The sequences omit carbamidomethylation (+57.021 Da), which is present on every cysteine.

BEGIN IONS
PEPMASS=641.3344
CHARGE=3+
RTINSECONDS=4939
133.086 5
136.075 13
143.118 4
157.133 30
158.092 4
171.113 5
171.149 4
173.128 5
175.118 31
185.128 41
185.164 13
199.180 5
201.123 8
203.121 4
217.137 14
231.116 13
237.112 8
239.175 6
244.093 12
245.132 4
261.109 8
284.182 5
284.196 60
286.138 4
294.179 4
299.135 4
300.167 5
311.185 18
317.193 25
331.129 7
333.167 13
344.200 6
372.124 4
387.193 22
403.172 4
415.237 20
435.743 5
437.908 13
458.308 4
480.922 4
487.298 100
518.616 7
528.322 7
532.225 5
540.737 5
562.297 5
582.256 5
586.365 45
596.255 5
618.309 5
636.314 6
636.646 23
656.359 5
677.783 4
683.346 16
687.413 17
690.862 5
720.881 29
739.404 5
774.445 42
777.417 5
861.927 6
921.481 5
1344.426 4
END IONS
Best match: ALVMIVGEGMM[Oxidation]STVGIAAR 0.95
Calculated monoisotopic mass: 1920.9835 Da; Error: -1.1 ppm; Matched intensity: 62%; Bond coverage: 11 of 18; Species: Acetivibrio thermocellus; Observed mass: 1920.981 Da
Explained peaks: y1 (175.118), y3 (317.193), y5 (487.298), y6 (586.365), y7 (687.413), y8 (774.445), y9 (921.481), b2 (185.128), b3 (284.196), b4 (415.237), b5 (528.322), y1-NH3 (158.092), y3-NH3 (300.167), a2 (157.133), internal-GI-CO (143.118), internal-GI (171.113), internal-TV-CO (173.128), internal-TV (201.123), internal-VM-CO (203.121), internal-MI-CO (217.137), internal-VM (231.116), internal-GEG (244.093), internal-MI (245.132), internal-VGE (286.138), internal-LVM (344.200)

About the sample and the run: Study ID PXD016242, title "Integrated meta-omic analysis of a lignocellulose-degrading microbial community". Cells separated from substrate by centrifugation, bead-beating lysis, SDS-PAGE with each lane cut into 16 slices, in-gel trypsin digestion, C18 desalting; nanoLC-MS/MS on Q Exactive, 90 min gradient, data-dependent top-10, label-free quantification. Recorded for this sample: organism: SEM1b microbial consortium (Ruminiclostridium thermocellum, Coprothermobacter proteolyticus, Methanothermobacter thermautotrophicus and others); material: cells from culture; medium: spruce cellulose medium; time: 18 h. enzyme=trypsin. Spectra were recorded on Q Exactive using HCD fragmentation.